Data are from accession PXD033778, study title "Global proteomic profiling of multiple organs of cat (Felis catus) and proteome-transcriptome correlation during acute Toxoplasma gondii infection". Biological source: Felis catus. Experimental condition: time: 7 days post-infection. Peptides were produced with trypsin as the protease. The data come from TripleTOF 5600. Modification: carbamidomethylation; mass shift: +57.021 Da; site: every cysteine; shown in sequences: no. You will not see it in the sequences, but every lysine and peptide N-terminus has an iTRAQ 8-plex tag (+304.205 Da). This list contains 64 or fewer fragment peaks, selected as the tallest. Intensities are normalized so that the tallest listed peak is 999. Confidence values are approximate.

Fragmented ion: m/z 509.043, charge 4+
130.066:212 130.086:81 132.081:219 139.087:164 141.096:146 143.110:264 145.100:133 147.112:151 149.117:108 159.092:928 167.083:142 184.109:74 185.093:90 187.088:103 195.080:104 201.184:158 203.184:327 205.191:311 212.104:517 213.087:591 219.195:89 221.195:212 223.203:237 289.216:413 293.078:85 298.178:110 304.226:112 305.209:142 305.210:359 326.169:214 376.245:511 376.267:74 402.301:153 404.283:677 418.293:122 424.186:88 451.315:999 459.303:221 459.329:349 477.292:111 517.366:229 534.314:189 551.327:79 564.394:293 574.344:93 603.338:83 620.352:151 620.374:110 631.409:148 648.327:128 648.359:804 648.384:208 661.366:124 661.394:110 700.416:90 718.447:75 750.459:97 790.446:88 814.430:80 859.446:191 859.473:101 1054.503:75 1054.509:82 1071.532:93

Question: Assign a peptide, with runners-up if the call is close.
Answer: ATGNPNPDIVWLK - 99%

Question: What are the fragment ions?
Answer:
451.315  y1 +K
564.394  y2 +L
376.245  b1 +A
477.292  b2 +T
534.314  b3 +G
648.359  b4 +N
859.446  b6 +PN
1071.532  b8 +PD
1054.509  b8-NH3
326.169  int PDI
159.092  imm(W)
305.209  intact tag

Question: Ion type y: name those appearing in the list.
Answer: y1 and y2.